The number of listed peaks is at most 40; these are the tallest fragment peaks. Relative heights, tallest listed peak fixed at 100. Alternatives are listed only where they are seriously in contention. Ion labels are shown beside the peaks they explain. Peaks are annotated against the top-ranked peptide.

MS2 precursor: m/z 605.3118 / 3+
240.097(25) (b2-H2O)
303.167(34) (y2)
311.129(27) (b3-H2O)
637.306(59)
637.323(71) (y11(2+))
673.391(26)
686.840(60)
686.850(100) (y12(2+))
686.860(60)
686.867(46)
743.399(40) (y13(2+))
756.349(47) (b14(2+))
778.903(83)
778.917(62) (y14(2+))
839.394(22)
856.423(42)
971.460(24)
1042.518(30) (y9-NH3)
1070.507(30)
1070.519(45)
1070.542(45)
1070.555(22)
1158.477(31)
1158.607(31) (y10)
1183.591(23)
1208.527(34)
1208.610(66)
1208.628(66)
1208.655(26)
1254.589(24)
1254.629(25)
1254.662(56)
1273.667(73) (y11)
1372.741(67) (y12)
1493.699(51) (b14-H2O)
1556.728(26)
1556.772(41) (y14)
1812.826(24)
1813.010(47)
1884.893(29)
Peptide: EQAIVDVVANRSNDQR (90%)
Modified residues: none
Calculated monoisotopic mass: 1812.9078 Da
Precursor mass error: +3.2 ppm
Cleavages seen: 6 of 15
Species: Homo sapiens
Stretches of unproven order: E1-Q2, V7-D14, Q15-R16

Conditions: Sample source (organism): Homo sapiens. Which protease was used? None; the peptides were measured undigested. Source instrument: TripleTOF 5600.